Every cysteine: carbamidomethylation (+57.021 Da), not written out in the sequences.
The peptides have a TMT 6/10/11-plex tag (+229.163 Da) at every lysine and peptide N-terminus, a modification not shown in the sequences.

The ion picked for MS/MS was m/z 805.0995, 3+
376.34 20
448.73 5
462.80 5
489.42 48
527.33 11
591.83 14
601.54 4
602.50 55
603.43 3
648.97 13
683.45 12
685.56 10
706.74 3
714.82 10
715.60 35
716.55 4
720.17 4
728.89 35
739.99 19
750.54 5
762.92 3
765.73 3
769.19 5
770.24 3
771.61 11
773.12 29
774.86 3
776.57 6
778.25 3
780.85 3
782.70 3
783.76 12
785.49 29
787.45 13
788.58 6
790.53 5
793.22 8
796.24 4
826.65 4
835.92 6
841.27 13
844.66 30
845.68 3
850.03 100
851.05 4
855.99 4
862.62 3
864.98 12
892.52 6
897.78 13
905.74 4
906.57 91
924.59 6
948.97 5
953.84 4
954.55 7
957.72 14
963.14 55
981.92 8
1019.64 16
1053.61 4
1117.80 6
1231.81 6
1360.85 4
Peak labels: 376.34 is y1 +K, 489.42 is y2 +I, 602.50 is y3 +I, 715.60 is y4 +I, 844.66 is y5 +E, 957.72 is y6 +L, 1117.80 is y7 +C, 1231.81 is y8 +N, 1360.85 is y9 +E, 787.45 is b5, 924.59 is b6 +H, 462.80 is b6++, 1053.61 is b7 +E, 527.33 is b7++, 591.83 is b8++ +E, 648.97 is b9++ +N, 728.89 is b10++ +C, 785.49 is b11++ +L, 850.03 is b12++ +E, 906.57 is b13++ +I, 963.14 is b14++ +I, 826.65 is y5-H2O, 841.27 is b12-H2O++ or b12-NH3++, 897.78 is b13-H2O++ or b13-NH3++, 1019.64 is b15++ or y15-H2O++, 603.43 is y3 isotope, 716.55 is y4 isotope, 788.58 is b5 isotope, 845.68 is y5 isotope
Peptide: QSLNDHEENCLEIIIK
Confidence: confident
PTMs: only the fixed ones
Formula: C98[13C]8H175N25[15N]2O34S
Precursor error: +1.7 ppm
Explained intensity: 73%
Protein match: Peptide-N(4)-(N-acetyl-beta-glucosaminyl)asparagine amidase (NGLY1, Q96IV0)
Protein positions: 635-650
Taxon: Homo sapiens
Observed mass: 2412.277 Da
Order not fixed by the main ion series: Q1-D5

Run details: In terms of species, the sample is from Homo sapiens. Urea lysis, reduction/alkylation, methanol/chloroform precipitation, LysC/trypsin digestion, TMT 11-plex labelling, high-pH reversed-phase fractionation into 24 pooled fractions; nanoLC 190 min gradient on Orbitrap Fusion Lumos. Conditions of this sample: run type: fraction series; strain: Jurkat; material: cells; health: T-cell acute lymphoblastic leukemia cell line; time: 4 hours; tmt channels: vehicle (DMSO) x3, ALV1 1 µM, ALV2 1 µM; fraction: 19. The peptides come from proteins digested with trypsin. Acquired on Orbitrap Fusion Lumos with CID. Fragment m/z values are accurate only to about 0.5.